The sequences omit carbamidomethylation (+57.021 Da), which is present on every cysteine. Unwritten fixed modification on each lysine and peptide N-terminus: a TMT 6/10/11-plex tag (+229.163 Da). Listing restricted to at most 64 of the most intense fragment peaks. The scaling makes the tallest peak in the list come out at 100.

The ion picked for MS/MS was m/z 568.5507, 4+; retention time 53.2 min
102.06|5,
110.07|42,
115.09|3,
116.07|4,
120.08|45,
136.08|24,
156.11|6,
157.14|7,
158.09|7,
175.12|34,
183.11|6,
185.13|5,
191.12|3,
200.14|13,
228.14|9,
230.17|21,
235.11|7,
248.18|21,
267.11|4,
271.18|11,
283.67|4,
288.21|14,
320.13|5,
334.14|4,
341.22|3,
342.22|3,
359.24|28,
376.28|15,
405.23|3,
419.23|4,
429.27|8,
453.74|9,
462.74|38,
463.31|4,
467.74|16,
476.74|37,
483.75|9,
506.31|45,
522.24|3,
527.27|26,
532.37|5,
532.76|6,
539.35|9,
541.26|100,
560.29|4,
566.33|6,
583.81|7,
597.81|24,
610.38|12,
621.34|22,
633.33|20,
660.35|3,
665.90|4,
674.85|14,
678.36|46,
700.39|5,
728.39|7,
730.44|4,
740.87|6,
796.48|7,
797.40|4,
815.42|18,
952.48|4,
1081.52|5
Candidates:
1) DQSPASHEIATNLGDFALR, tentative, 50%
2) DQSPASHEIATNLGDFAIR, tentative, 50%
Observed mass: 2270.174 Da
Assignments, taking the likeliest candidate: imm E 102.06, imm H 110.07, imm F 120.08, internal IA-CO 157.14, y1-NH3 158.09, y1 175.12, internal IA 185.13, internal NL-CO 200.14, internal NL 228.14, tag ion 230.17, internal HE 267.11, y2-NH3 271.18, y2 288.21, internal GDF 320.13, internal DFA 334.14, y3-NH3 342.22, y3 359.24, b7-H2O^2+ 467.74, b7^2+ 476.74, y4 506.31, internal PASHE 522.24, b8^2+ 541.26, b3 560.29, b9^2+ 597.81, y5 621.34, b10^2+ 633.33, y12^2+ 660.35, b11-H2O^2+ 674.85, y6 678.36, a5 700.39, b5 728.39, b12^2+ 740.87, b6 815.42, b7 952.48, b8 1081.52

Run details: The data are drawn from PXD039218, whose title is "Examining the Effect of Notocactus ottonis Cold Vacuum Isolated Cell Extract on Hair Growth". Enzymatic digestion was performed using trypsin. MS2 spectra: HCD, acquired on Q Exactive.